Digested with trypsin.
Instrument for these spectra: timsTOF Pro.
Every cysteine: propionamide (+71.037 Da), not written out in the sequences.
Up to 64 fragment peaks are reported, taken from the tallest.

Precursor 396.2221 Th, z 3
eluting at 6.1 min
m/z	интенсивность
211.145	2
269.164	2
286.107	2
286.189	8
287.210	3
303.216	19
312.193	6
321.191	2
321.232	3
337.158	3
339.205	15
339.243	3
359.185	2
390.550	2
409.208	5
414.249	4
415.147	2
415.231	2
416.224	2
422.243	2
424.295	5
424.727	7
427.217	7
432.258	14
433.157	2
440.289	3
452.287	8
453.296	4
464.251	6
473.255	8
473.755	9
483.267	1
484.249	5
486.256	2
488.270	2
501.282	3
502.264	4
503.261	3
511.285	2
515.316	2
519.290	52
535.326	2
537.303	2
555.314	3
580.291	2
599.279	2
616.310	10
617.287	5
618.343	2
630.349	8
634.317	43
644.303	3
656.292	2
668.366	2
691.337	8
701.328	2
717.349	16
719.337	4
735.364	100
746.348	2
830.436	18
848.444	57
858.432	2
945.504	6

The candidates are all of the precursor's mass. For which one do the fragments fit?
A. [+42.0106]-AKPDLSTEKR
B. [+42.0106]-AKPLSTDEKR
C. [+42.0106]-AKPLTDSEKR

C: [+42.0106]-AKPLTDSEKR. Matched fragment ions of the b and y series: 8 for A, 10 for B and 13 for C.

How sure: very strong
Explained peaks: 303.216 [y2], 432.258 [y3], 519.290 [y4], 634.317 [y5], 735.364 [y6], 848.444 [y7], 424.727 [y7++], 945.504 [y8], 473.255 [y8++], 537.303 [y9++], 339.205 [b3], 452.287 [b4], 668.366 [b6], 286.189 [y2-NH3], 414.249 [y3-H2O], 415.231 [y3-NH3], 501.282 [y4-H2O], 502.264 [y4-NH3], 616.310 [y5-H2O], 617.287 [y5-NH3], 717.349 [y6-H2O], 359.185 [y6-H2O++], 830.436 [y7-H2O], 464.251 [y8-H2O++], 321.191 [b3-H2O], 535.326 [b5-H2O], 424.295 [a4], 390.550 [precursor-NH3+++], 211.145 [internal PL], 312.193 [internal PLT], 339.243 [internal KPL], 427.217 [internal PLTD], 433.157 [internal TDSE], 440.289 [internal KPLT], 473.755 [y8++ 13C]